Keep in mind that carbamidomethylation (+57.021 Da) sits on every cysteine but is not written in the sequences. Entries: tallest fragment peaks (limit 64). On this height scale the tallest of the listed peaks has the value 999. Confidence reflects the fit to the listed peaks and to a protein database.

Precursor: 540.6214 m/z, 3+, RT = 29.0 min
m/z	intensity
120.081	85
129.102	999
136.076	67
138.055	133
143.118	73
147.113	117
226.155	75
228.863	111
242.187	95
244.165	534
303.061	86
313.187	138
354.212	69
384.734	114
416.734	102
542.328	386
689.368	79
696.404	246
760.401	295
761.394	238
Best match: LKLSDM[Oxidation]GVAM[Oxidation]GLQPK 99%
PTMs: oxidation on M6 and oxidation on M10
Mass error: +0.1 ppm
Source protein: Nonspecific lipid-transfer protein (CCNA_02337, A0A0H3CBU0)
Location: 79-93
Order not shown by the fragments: L1-K2, L3-G7, G11-Q13
Annotated peaks: 129.102 [y(1)-H2O]; 147.113 [y(1)]; 226.155 [y(2)-H2O]; 242.187 [b(2)]; 244.165 [y(2)]; 354.212 [y(3)-H2O]; 542.328 [y(5)]; 689.368 [y(6)]; 696.404 [y(7)-CH4SO]; 760.401 [y(7)]; 761.394 [b(7)]

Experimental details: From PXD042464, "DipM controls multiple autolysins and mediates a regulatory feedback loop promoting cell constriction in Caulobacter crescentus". Taxon: Caulobacter vibrioides. Experimental condition: strain: NA1000 derivative; material: cells; extract: anti-FLAG co-immunoprecipitation after formaldehyde crosslinking. Proteolysis: trypsin. Peptides were fragmented with HCD and the spectra were recorded on Q Exactive Plus.